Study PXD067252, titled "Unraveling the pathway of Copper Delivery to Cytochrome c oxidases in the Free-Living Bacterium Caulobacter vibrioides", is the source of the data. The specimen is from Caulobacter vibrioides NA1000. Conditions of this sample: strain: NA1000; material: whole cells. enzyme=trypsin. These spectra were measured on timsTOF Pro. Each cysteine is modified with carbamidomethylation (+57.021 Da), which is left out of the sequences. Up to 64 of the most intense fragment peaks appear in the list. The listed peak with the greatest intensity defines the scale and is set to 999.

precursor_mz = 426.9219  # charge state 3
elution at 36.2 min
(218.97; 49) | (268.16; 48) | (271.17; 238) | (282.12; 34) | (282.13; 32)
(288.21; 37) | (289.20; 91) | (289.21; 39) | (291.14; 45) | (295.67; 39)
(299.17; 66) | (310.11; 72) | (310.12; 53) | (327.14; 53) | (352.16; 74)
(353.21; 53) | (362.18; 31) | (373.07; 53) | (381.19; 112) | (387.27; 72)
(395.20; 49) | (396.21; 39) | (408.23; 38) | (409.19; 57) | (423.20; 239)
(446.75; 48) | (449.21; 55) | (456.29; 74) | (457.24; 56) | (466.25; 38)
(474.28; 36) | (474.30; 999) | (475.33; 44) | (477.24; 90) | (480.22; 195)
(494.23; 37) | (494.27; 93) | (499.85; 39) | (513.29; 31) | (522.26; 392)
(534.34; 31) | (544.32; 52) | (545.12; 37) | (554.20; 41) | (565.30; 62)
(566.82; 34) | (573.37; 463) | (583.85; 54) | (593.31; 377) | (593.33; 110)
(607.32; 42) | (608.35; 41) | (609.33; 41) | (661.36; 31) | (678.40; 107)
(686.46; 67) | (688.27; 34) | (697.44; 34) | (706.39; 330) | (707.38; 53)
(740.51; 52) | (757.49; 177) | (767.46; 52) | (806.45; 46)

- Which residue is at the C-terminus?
  The residue is arginine (R).

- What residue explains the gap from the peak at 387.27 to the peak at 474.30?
  The spacing comes out at 87.03. That corresponds to serine (S), residue mass 87.03.

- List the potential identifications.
  * LGDHVALVSVLR, very strong, 99%

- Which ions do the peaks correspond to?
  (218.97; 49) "none" | (268.16; 48) "none" | (271.17; 238) "y2-NH3" | (282.12; 34) "none" | (282.13; 32) "none"
(288.21; 37) "none" | (289.20; 91) "none" | (289.21; 39) "none" | (291.14; 45) "none" | (295.67; 39) "none"
(299.17; 66) "none" | (310.11; 72) "none" | (310.12; 53) "none" | (327.14; 53) "none" | (352.16; 74) "internal DHV"
(353.21; 53) "none" | (362.18; 31) "none" | (373.07; 53) "none" | (381.19; 112) "none" | (387.27; 72) "y3"
(395.20; 49) "a4" | (396.21; 39) "none" | (408.23; 38) "none" | (409.19; 57) "none" | (423.20; 239) "b4"
(446.75; 48) "b9++" | (449.21; 55) "none" | (456.29; 74) "y4-H2O" | (457.24; 56) "none" | (466.25; 38) "none"
(474.28; 36) "none" | (474.30; 999) "y4" | (475.33; 44) "none" | (477.24; 90) "none" | (480.22; 195) "none"
(494.23; 37) "none" | (494.27; 93) "a5" | (499.85; 39) "none" | (513.29; 31) "none" | (522.26; 392) "b5"
(534.34; 31) "none" | (544.32; 52) "none" | (545.12; 37) "none" | (554.20; 41) "none" | (565.30; 62) "none"
(566.82; 34) "none" | (573.37; 463) "y5" | (583.85; 54) "none" | (593.31; 377) "b6" | (593.33; 110) "none"
(607.32; 42) "none" | (608.35; 41) "none" | (609.33; 41) "none" | (661.36; 31) "none" | (678.40; 107) "a7"
(686.46; 67) "y6" | (688.27; 34) "none" | (697.44; 34) "none" | (706.39; 330) "b7" | (707.38; 53) "none"
(740.51; 52) "none" | (757.49; 177) "y7" | (767.46; 52) "none" | (806.45; 46) "none"